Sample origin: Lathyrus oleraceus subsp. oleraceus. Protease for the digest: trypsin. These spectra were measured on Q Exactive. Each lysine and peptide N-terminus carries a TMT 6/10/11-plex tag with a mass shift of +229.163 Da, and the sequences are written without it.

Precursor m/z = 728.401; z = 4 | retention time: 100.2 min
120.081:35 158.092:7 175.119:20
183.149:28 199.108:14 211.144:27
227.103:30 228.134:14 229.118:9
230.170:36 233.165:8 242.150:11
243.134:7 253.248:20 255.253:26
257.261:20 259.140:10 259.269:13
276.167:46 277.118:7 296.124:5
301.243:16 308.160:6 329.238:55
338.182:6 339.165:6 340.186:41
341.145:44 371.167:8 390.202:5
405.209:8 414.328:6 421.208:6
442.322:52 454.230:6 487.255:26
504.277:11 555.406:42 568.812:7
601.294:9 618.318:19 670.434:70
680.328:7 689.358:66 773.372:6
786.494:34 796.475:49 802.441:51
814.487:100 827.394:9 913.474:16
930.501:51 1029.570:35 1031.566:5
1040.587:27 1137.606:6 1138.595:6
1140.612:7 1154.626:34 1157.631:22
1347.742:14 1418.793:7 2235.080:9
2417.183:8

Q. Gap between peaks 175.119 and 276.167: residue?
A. The residue mass of threonine (T) is 101.048, which matches the gap of 101.048.

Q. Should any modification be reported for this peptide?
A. Negative.

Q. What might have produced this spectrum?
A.
1. VILDGSPENPLEFIQVQIANVETR, probability 99%

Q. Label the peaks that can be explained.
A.
814.487 b6
670.434 b4
689.358 y6
329.238 b1
442.322 b2
930.501 y8
802.441 y7
796.475 b6-18
276.167 y2
341.145 PEN internal
555.406 b3
340.186 PLE internal
230.170 cleaved tag
1029.570 y9
120.081 immonium F
786.494 a6
1154.626 b9
227.103 PE internal
183.149 PL-28 internal
1040.587 b8
211.144 PL internal
487.255 y4-17
1157.631 y10
175.119 y1
618.318 y5
913.474 y8-17
301.243 a1
228.134 QV internal
199.108 PE-28 internal
1347.742 b11-17
504.277 y4
242.150 IQ internal
259.140 y2-17
601.294 y5-17
229.118 LD internal
405.209 y3
680.328 PENPLE internal
277.118 EF internal
158.092 y1-17
243.134 LE internal
1137.606 b9-17
454.230 ENPL internal
414.328 a2
390.202 LEF internal

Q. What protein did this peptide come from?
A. D-3-phosphoglycerate dehydrogenase (KIW84_065891, A0A9D4WGM7, Pisum sativum), residues 457 to 480.

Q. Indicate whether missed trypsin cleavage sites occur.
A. No site was missed.